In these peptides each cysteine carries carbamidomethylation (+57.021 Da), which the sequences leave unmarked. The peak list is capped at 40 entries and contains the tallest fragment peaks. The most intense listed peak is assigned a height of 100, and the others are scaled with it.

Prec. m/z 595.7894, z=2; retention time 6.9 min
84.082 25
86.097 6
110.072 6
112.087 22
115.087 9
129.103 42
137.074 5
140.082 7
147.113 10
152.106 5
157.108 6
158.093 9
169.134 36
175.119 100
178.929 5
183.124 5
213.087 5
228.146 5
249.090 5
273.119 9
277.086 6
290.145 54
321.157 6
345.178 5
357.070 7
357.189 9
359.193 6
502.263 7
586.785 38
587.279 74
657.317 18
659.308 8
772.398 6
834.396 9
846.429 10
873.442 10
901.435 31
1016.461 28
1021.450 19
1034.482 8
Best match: RAEQSSLEN[+0.9840]R [0.99]
Chemical formula: C46H79N17O20 | Share of listed intensity explained: 64% | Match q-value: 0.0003 | Source protein: DNA-directed RNA polymerase subunit beta' (rpoC, Q1D7U2) | Species: Myxococcus xanthus | Precursor neutral mass: 1189.564 Da | Order not shown by the fragments: Q4-S6
Identified fragments: 175.12 y1 | 587.28 parent-17^2 | 290.15 y2 | 586.79 parent-18^2 | 901.44 b8 | 1016.46 b9 | 112.09 R-17 immonium | 873.44 a8 | 158.09 y1-17 | 357.19 b3 | 834.40 y7 | 273.12 y2-17 | 659.31 b6 | 1034.48 y9 | 772.40 b7 | 86.10 L/I immonium | 157.11 y1-18 | 321.16 b6-18^2 | 228.15 b2

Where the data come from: The specimen is from Myxococcus xanthus DK 1622. Sample details: strain: DK1622 derivative. Proteolytic enzyme: trypsin. Instrument = Q Exactive.